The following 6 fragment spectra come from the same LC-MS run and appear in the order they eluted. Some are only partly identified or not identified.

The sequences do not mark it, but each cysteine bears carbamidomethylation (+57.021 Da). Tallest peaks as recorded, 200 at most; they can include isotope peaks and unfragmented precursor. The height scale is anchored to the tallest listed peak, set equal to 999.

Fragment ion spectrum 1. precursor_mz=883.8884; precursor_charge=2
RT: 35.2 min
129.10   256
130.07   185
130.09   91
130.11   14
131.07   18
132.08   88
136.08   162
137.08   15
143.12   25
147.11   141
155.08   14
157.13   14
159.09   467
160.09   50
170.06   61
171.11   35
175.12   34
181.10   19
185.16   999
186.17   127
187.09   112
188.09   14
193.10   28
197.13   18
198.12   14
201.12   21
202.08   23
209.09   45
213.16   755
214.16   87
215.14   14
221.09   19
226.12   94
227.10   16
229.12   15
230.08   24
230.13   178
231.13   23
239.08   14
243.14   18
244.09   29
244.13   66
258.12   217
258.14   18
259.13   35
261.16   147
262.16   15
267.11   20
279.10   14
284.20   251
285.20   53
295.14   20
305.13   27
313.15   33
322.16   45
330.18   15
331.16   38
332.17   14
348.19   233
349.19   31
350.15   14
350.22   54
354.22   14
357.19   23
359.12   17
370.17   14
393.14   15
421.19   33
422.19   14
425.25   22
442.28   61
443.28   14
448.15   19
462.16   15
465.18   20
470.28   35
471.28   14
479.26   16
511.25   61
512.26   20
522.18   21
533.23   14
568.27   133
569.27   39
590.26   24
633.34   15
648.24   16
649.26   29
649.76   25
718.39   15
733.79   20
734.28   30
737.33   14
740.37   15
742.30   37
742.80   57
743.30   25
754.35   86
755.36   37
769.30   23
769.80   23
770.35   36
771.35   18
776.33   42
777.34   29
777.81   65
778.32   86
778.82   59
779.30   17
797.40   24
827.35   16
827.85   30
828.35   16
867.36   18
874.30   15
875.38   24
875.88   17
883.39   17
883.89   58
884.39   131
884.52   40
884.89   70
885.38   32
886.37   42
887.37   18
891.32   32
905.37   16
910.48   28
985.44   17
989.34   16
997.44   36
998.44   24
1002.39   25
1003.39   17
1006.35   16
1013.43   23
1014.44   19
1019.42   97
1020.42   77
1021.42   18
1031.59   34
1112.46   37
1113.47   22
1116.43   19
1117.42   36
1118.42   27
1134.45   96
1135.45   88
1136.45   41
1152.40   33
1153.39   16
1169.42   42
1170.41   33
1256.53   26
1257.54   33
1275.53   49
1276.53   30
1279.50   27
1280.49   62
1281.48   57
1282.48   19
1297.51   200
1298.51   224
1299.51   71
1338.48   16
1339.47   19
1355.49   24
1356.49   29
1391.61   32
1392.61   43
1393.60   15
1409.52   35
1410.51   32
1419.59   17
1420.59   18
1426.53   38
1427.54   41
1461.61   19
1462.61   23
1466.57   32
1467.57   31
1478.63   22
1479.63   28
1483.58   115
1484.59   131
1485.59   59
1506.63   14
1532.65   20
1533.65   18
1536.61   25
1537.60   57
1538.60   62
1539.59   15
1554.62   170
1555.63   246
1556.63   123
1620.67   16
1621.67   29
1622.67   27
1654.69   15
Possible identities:
* LVAWYDNEWGYSNK, carrying a sodium ion in place of a proton (+21.982 Da) at an undetermined site [90%]
What each peak is:
129.10: y1-H2O
130.09: y1-NH3
130.11: y1-H2O isotope
136.08: imm. Y
137.08: imm. Y isotope
143.12: internal VA-CO
147.11: y1
159.09: imm. W
160.09: imm. W isotope
171.11: internal VA
185.16: a2
186.17: a2 isotope
193.10: internal GY-CO
202.08: internal SN
213.16: b2
214.16: b2 isotope
221.09: internal GY
230.08: internal DN
230.13: internal AW-CO
231.13: internal AW-CO isotope
243.14: y2-H2O
244.13: y2-NH3
258.12: internal AW
259.13: internal AW isotope
261.16: y2
262.16: y2 isotope
279.10: internal YD
284.20: b3
285.20: b3 isotope
322.16: internal WY-CO
330.18: y3-H2O
331.16: y3-NH3
332.17: y3-NH3 isotope
348.19: y3
349.19: y3 isotope
350.15: internal WY
357.19: internal VAW
393.14: internal YDN
421.19: internal AWY
422.19: internal AWY isotope
442.28: a4
443.28: a4 isotope
465.18: internal WYD
470.28: b4
471.28: b4 isotope
511.25: y4
512.26: y4 isotope
568.27: y5
569.27: y5 isotope
633.34: b5
649.26: y10++
649.76: y10++ isotope
733.79: y11-NH3++
734.28: y11-NH3++ isotope
737.33: y6-NH3
742.30: y11++
742.80: y11++ isotope
743.30: y11++ 2nd isotope
754.35: y6
755.36: y6 isotope
769.30: y12-NH3++
769.80: y12-NH3++ isotope
777.81: y12++
778.32: y12++ isotope
778.82: y12++ 2nd isotope
827.35: y13++
827.85: y13++ isotope
828.35: y13++ 2nd isotope
875.38: precursor-NH3++
875.88: precursor-NH3++ isotope
883.89: precursor++
905.37: y7
985.44: a8
1002.39: y8-NH3
1003.39: y8-NH3 isotope
1013.43: b8
1014.44: b8 isotope
1019.42: y8
1020.42: y8 isotope
1021.42: y8 2nd isotope
1116.43: y9-H2O
1117.42: y9-NH3
1118.42: y9-NH3 isotope
1134.45: y9
1135.45: y9 isotope
1136.45: y9 2nd isotope
1256.53: b10
1257.54: b10 isotope
1279.50: y10-H2O
1280.49: y10-NH3
1281.48: y10-NH3 isotope
1282.48: y10-NH3 2nd isotope
1297.51: y10
1298.51: y10 isotope
1299.51: y10 2nd isotope
1391.61: a11
1392.61: a11 isotope
1419.59: b11
1420.59: b11 isotope
1466.57: y11-NH3
1467.57: y11-NH3 isotope
1478.63: a12
1479.63: a12 isotope
1483.58: y11
1484.59: y11 isotope
1485.59: y11 2nd isotope
1506.63: b12
1536.61: y12-H2O
1537.60: y12-NH3
1538.60: y12-NH3 isotope
1539.59: y12-NH3 2nd isotope
1554.62: y12
1555.63: y12 isotope
1556.63: y12 2nd isotope
1620.67: b13
1621.67: b13 isotope
1622.67: b13 2nd isotope

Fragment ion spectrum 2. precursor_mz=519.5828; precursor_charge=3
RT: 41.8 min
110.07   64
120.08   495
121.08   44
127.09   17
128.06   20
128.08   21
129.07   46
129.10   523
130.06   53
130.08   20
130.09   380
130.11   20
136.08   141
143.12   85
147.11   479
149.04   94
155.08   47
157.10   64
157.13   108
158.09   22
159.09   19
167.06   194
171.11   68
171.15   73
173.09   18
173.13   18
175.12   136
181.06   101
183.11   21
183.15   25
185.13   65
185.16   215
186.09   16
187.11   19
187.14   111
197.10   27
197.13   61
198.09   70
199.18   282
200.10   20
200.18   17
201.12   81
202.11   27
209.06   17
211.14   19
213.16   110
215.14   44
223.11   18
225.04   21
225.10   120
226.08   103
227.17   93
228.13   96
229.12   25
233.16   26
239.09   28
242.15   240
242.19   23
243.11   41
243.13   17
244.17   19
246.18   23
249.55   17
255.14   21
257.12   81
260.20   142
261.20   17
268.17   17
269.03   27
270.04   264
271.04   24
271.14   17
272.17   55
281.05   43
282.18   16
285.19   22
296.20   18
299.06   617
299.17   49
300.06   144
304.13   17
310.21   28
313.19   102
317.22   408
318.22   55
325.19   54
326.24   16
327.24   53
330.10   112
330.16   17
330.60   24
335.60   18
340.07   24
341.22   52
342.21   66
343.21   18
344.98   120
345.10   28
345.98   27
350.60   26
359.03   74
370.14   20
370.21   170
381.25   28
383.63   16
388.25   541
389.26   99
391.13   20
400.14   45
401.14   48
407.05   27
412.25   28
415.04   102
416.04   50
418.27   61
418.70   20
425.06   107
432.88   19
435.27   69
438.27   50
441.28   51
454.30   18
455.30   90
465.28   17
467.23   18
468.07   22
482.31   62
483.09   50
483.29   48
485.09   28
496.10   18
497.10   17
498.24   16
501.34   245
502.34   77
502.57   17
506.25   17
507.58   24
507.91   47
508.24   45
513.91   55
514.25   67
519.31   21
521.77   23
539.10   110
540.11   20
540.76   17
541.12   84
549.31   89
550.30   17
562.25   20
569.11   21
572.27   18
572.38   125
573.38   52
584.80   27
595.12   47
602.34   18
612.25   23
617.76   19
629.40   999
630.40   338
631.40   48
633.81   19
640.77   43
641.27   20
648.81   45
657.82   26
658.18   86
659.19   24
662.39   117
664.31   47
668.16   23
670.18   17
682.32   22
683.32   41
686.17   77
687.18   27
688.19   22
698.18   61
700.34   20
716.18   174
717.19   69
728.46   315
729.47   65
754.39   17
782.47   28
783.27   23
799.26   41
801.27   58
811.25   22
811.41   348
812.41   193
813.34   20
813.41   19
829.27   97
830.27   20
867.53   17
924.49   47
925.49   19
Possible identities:
* QNEGSFLVGAIAGLK with an iron(III) ion in place of three protons (+52.911 Da) (unlocalised) [90%]
What each peak is:
120.08: imm. F
121.08: imm. F isotope
129.10: y1-H2O
130.09: y1-NH3
147.11: y1
225.10: b2-H2O
226.08: b2-NH3
228.13: internal VGA
242.15: internal GAI
242.19: y2-H2O
243.11: b2
260.20: y2
261.20: y2 isotope
313.19: internal GAIA
317.22: y3
318.22: y3 isotope
341.22: internal LVGA
388.25: y4
389.26: y4 isotope
407.05: b3-H2O
425.06: b3
501.34: y5
502.34: y5 isotope
541.12: a5
569.11: b5
572.38: y6
573.38: y6 isotope
629.40: y7
630.40: y7 isotope
631.40: y7 2nd isotope
648.81: y13-H2O++
688.19: a6
698.18: b6-H2O
716.18: b6
717.19: b6 isotope
728.46: y8
729.47: y8 isotope
801.27: a7
811.25: b7-H2O
829.27: b7
830.27: b7 isotope

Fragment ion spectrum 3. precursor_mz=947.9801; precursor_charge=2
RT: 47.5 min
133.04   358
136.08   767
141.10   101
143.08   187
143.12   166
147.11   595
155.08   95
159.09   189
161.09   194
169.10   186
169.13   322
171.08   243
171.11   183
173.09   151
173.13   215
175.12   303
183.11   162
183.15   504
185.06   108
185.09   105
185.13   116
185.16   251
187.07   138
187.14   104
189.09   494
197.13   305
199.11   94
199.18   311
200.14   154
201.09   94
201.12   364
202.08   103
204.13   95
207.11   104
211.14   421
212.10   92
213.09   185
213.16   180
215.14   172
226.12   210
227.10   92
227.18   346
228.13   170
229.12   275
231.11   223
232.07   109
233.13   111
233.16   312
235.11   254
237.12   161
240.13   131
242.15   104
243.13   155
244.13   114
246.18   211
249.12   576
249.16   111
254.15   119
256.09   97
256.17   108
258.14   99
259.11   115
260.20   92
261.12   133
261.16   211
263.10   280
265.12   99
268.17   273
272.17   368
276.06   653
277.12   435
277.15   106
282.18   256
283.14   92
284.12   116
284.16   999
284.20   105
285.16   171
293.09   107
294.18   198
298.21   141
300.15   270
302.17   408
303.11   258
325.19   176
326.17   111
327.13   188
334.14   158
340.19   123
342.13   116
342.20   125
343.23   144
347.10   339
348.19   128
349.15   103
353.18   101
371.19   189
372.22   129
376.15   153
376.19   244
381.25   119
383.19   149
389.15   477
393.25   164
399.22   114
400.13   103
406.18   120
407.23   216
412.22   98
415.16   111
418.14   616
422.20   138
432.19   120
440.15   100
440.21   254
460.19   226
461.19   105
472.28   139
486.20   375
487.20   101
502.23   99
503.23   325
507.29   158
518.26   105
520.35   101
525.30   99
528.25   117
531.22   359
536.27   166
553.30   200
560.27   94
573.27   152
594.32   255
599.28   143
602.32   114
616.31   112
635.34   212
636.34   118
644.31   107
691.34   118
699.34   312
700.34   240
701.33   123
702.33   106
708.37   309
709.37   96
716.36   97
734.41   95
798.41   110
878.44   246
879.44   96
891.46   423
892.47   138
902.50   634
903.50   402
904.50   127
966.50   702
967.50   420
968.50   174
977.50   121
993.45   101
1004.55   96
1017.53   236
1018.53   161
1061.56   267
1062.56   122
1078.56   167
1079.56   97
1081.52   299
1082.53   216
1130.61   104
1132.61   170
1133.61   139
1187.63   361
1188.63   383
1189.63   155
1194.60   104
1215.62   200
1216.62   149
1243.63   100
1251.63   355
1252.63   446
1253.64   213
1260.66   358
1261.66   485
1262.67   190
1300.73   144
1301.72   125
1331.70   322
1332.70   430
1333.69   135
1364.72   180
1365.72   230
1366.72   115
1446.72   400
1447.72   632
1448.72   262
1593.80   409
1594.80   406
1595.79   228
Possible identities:
* TSIFDAE(-h2o)AGISLNSNFVK [50%]
* TSIFDAEAGIS(-h2o)LNSNFVK [35%]
The site of the modification is ambiguous.
What each peak is under the best match:
147.11: y1
161.09: a2
171.08: b2-H2O
189.09: b2
240.13: internal GIS-H2O
242.15: internal AGI
246.18: y2
258.14: internal GIS
284.16: b3-H2O
285.16: b3-H2O isotope
302.17: b3
334.14: internal FDA
348.19: internal SIF
349.15: internal SNF
353.18: internal E(-h2o)AGI
376.19: internal IFD
393.25: y3
507.29: y4
594.32: y5
691.34: y6-NH3
708.37: y6
709.37: y6 isotope
891.46: y8-NH3
892.47: y8-NH3 isotope
1004.55: y9-NH3
1061.56: y10-NH3
1062.56: y10-NH3 isotope
1132.61: y11-NH3
1133.61: y11-NH3 isotope
1243.63: y12-NH3
1260.66: y12
1261.66: y12 isotope
1262.67: y12 2nd isotope
1331.70: y13
1332.70: y13 isotope
1333.69: y13 2nd isotope
1446.72: y14
1447.72: y14 isotope
1448.72: y14 2nd isotope
1593.80: y15
1594.80: y15 isotope
1595.79: y15 2nd isotope

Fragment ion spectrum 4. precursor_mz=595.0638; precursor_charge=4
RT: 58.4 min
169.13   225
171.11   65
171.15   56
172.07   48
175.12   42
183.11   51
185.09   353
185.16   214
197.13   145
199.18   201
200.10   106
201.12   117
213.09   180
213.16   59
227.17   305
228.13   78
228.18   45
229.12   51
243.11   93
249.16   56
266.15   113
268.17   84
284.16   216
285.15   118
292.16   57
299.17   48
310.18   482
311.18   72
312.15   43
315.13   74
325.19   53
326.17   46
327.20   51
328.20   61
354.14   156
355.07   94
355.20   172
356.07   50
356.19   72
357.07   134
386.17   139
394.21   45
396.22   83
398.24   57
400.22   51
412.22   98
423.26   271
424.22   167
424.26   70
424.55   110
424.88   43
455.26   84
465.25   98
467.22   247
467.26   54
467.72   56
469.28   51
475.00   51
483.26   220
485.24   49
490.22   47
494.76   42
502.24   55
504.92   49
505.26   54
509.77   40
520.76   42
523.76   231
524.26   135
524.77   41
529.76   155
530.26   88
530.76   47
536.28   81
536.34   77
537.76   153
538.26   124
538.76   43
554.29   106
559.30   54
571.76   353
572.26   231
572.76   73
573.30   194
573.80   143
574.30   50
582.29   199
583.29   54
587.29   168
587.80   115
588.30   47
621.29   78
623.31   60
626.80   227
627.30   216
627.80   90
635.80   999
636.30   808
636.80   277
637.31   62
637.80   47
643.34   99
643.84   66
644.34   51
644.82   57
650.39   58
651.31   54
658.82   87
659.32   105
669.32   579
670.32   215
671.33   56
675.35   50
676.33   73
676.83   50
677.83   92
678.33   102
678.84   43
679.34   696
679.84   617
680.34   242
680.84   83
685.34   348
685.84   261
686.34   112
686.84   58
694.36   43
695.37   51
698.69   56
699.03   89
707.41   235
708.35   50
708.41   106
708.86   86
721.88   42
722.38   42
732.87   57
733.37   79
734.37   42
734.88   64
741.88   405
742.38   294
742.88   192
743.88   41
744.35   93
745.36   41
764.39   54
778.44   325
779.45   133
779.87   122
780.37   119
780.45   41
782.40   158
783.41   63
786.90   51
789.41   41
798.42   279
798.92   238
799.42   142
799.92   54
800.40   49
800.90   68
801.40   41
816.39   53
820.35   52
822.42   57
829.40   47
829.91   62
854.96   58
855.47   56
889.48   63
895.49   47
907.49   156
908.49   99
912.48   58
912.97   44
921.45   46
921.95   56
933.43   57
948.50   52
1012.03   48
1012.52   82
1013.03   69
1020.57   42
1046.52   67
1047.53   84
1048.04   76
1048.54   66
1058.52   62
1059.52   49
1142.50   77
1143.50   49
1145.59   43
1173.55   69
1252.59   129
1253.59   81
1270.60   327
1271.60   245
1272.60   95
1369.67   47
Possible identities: not identified

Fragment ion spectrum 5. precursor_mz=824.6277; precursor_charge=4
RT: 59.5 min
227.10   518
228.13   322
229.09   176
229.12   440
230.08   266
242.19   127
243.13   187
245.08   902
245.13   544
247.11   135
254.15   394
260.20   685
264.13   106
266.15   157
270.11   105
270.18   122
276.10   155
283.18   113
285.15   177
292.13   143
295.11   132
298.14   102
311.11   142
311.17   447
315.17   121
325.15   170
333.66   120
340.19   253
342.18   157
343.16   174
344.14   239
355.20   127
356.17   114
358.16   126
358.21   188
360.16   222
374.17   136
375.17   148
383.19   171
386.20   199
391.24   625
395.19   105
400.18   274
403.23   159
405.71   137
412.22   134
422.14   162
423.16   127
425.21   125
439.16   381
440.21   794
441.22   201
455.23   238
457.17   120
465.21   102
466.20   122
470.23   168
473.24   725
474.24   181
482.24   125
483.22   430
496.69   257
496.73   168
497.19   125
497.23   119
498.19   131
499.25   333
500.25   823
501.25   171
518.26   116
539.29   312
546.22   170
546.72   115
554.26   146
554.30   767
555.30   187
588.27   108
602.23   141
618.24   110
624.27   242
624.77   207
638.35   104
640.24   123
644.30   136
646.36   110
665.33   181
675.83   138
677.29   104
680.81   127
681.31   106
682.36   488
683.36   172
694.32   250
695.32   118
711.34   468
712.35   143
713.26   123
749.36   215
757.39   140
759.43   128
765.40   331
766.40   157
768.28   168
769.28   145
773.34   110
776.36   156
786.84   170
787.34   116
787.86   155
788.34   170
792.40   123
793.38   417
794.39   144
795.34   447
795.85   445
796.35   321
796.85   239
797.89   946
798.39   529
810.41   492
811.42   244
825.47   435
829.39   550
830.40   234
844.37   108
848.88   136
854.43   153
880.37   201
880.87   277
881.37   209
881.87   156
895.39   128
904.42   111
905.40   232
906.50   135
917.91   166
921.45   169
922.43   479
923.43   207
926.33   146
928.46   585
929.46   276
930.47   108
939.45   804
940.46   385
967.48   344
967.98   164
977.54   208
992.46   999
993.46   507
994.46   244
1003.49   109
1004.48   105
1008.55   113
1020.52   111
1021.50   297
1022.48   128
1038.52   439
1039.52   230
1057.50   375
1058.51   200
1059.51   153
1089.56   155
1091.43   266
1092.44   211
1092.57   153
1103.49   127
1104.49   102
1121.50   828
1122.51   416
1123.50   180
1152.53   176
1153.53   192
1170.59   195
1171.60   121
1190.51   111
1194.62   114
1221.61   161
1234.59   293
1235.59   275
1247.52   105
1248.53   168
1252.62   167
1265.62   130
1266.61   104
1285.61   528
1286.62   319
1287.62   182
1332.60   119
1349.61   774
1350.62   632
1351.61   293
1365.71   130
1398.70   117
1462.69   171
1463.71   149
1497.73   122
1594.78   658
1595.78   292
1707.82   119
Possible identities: no reliable match

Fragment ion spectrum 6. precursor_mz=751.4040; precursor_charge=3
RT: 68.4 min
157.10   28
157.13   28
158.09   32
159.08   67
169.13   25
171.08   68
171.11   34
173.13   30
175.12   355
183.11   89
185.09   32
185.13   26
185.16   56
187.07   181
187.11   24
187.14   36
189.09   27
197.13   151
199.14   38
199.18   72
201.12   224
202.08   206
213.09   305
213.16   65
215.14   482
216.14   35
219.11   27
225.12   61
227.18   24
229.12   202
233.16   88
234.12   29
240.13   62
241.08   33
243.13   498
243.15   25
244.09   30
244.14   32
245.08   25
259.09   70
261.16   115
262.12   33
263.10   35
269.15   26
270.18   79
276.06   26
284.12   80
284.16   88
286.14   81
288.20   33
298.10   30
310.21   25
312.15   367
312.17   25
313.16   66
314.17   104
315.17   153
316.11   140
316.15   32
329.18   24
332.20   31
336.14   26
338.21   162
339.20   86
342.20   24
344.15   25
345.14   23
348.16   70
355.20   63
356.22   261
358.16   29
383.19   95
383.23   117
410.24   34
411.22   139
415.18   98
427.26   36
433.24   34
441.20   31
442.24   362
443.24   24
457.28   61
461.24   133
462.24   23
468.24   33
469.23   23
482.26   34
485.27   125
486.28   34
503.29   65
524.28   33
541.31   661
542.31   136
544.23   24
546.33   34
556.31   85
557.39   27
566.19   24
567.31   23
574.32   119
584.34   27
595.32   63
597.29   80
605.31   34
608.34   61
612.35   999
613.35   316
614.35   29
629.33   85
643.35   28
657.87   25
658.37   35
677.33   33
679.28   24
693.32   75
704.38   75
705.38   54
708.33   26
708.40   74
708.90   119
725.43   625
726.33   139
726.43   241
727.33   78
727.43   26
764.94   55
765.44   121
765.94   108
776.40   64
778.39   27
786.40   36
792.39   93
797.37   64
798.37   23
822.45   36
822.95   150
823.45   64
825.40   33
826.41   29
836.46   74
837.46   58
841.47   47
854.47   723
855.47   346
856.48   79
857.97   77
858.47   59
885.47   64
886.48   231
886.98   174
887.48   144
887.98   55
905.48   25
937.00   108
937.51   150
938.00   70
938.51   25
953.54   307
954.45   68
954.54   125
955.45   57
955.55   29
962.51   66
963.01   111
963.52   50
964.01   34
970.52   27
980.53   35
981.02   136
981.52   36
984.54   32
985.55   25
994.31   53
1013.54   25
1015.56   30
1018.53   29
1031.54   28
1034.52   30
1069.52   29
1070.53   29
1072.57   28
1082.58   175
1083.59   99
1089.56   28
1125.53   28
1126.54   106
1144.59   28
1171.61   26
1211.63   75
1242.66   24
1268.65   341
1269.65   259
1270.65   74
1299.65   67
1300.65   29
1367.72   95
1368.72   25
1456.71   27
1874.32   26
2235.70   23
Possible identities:
* EILFAPDVVGEEVELAVN(-nh3)GLR [75%]
What each peak is:
157.10: internal VG
157.13: internal LA-CO
158.09: y1-NH3
159.08: internal GE-CO
171.11: internal AV
175.12: y1
185.09: internal PD-CO
185.13: internal LA
187.07: internal GE
199.14: internal VV
199.18: internal IL-CO
201.12: internal EV-CO
213.09: internal PD
215.14: a2
216.14: a2 isotope
219.11: internal FA
225.12: b2-H2O
227.18: internal IL
229.12: internal EV
233.16: internal LF-CO
241.08: internal EE-H2O
243.13: b2
244.14: b2 isotope
259.09: internal EE
261.16: internal LF
284.12: internal APD
286.14: internal VGE
288.20: y2
298.10: internal GEE-H2O
312.15: internal PDV
313.16: internal PDV isotope
314.17: internal DVV
316.11: internal GEE
332.20: internal LFA
338.21: b3-H2O
342.20: internal VEL
356.22: b3
358.16: internal EEV
383.19: internal APDV
411.22: internal PDVV
415.18: internal VGEE
442.24: y4
443.24: y4 isotope
468.24: internal PDVVG
485.27: b4-H2O
486.28: b4-H2O isotope
503.29: b4
524.28: y5-NH3
541.31: y5
542.31: y5 isotope
546.33: a5
556.31: b5-H2O
574.32: b5
595.32: y6-NH3
597.29: internal PDVVGE
612.35: y6
613.35: y6 isotope
614.35: y6 2nd isotope
708.40: y7-NH3
725.43: y7
726.43: y7 isotope
727.43: y7 2nd isotope
786.40: b7
836.46: y8-H2O
837.46: y8-H2O isotope
854.47: y8
855.47: y8 isotope
856.48: y8 2nd isotope
885.47: b8
953.54: y9
954.54: y9 isotope
955.55: y9 2nd isotope
984.54: b9
985.55: b9 isotope
1082.58: y10
1083.59: y10 isotope
1211.63: y11
1268.65: y12
1269.65: y12 isotope
1270.65: y12 2nd isotope
1299.65: b12
1300.65: b12 isotope
1367.72: y13
1368.72: y13 isotope

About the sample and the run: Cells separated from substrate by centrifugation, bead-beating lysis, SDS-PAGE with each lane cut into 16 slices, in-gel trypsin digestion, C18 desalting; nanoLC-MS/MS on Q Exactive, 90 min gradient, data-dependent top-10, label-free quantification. Sample conditions: organism: SEM1b microbial consortium (Ruminiclostridium thermocellum, Coprothermobacter proteolyticus, Methanothermobacter thermautotrophicus and others); material: cells from culture; medium: spruce cellulose medium; time: 13 h. Digested with trypsin. The mass spectrometer used was Q Exactive, with HCD as the fragmentation method.